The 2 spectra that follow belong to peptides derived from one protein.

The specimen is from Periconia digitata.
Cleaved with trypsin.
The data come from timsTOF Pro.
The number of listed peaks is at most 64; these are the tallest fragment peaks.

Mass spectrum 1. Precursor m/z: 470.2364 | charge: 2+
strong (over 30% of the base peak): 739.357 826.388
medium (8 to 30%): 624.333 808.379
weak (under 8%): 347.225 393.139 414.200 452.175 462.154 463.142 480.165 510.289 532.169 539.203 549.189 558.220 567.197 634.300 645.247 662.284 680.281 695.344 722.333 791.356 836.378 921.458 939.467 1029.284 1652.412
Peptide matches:
* LSDNYSIK (confidence 99%)
Annotation: 347.225 [y3], 393.139 [int(DNY)], 510.289 [y4], 624.333 [y5], 680.281 [b6], 722.333 [y6-17], 739.357 [y6], 808.379 [y7-18], 826.388 [y7], 939.467 [parent]

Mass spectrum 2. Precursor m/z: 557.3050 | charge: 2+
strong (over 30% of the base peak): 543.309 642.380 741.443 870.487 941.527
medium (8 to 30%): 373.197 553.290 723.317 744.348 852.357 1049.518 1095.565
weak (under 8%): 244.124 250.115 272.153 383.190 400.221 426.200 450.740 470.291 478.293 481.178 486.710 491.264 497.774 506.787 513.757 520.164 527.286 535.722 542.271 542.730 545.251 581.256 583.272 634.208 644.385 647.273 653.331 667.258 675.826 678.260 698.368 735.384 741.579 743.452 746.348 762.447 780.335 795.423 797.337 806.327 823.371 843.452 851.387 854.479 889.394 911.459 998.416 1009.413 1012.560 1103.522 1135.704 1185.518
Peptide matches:
* TAAEVVGIEPK (confidence 99%)
Annotation: 244.124 [b3], 497.774 [y10-18^2+], 506.787 [y10^2+], 543.309 [y5], 553.290 [b6-18], 642.380 [y6], 741.443 [y7], 870.487 [y8], 941.527 [y9], 1012.560 [y10]

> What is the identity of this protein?
lysine--tRNA ligase (PDIGIT_LOCUS15508, A0A9W4XSU1).

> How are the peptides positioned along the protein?
LSDNYSIK (566-573), TAAEVVGIEPK (590-600).

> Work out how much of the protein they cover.
3% of the sequence (19 out of 608 residues).